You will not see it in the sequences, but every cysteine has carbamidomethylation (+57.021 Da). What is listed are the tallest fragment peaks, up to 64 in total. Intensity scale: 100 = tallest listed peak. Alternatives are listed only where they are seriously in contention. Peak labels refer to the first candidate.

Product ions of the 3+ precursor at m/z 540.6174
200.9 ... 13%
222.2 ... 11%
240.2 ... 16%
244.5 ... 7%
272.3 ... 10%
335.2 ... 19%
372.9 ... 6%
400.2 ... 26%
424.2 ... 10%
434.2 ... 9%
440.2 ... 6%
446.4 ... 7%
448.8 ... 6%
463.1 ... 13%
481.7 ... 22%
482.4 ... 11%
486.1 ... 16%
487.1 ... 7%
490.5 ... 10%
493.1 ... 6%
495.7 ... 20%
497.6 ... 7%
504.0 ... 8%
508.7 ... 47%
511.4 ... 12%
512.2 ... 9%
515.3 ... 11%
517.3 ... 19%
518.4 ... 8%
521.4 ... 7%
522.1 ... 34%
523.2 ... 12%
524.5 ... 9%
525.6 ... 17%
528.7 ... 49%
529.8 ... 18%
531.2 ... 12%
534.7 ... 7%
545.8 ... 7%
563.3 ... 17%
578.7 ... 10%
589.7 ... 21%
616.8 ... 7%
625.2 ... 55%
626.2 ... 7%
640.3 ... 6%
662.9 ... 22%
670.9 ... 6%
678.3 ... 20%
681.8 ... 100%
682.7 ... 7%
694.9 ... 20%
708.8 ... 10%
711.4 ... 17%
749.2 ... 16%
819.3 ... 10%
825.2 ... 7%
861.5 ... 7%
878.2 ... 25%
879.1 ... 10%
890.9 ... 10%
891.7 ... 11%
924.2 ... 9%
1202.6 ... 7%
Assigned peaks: 681.8 -> y12++ | 625.2 -> y11++ | 400.2 -> y3 | 481.7 -> y8++ | 589.7 -> y10++ | 678.3 -> y5 | 711.4 -> b7-H2O | 240.2 -> b2-H2O | 200.9 -> y3++ | 515.3 -> y4 | 272.3 -> b5++ | 446.4 -> y7++ | 534.7 -> precursor-H2O+++ | 1202.6 -> b11-H2O | 497.6 -> y13+++ | 640.3 -> b6-H2O
Proposed sequence: EKLATDANVYDPRK
How sure: 99%
Modified residues: none | Chemical formula: C70H114N20O24 | Calculated monoisotopic mass: 1618.8315 Da | Bond coverage: 10 of 13 | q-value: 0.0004 | Residues the ladder does not order: N8-V9, P12-K14

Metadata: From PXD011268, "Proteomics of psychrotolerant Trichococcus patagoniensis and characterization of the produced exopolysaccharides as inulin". Material from Trichococcus patagoniensis was analysed. The sample was digested using trypsin. For these measurements the instrument was LTQ Orbitrap and fragmentation was done by CID. The fragment scans are low resolution (about ±0.5 m/z).